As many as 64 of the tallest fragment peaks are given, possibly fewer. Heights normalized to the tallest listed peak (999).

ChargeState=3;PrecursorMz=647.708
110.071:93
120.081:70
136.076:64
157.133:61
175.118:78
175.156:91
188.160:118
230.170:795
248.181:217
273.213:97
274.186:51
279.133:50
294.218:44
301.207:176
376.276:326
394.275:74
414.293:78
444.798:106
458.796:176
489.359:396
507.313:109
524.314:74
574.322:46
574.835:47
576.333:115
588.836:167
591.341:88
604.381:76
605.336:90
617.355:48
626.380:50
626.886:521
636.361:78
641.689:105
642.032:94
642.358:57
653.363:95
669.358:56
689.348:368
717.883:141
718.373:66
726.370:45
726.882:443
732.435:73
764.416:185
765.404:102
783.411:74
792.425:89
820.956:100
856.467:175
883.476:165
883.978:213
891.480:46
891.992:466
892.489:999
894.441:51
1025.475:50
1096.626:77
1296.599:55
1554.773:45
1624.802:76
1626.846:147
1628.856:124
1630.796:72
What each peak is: {"y1": 376.276, "y2": 489.359, "y3": 604.381, "y6++": 626.886, "y8++": 764.416, "y9++": 820.956, "b1": 301.207, "b2": 414.293, "b3": 574.322, "b4": 689.348, "b6++": 605.336, "b8++": 726.882, "b8-H2O++": 717.883, "b8-NH3++": 718.373, "a1": 273.213, "prec-NH3+++": 642.032, "imm Y": 136.076, "cleaved tag": 230.170}
Assignment: [TMT6plex]-ALC[Carbamidomethyl]DYK[TMT6plex]QDLK[TMT6plex]
Estimated probability: 0.99
Modified residues: a TMT 6/10/11-plex tag on the N-terminus, carbamidomethylation on C3, a TMT 6/10/11-plex tag on K6 and a TMT 6/10/11-plex tag on K10
Molecular formula: C78[13C]12H148N17[15N]3O24S
Source protein: Desmoplakin (DSP, A0A8V0Y884)
Protein's organism: Gallus gallus
Observed mass: 1940.102 Da

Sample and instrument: The sample originates from Gallus gallus. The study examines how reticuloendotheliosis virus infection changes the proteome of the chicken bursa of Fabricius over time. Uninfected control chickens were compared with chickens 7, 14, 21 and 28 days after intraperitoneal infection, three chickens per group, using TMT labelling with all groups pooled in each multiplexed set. Sample conditions: strain: specific-pathogen-free chicken; material: bursa of Fabricius; fraction: 5. Cleaved with trypsin. Spectra were recorded on Q Exactive Plus using HCD fragmentation.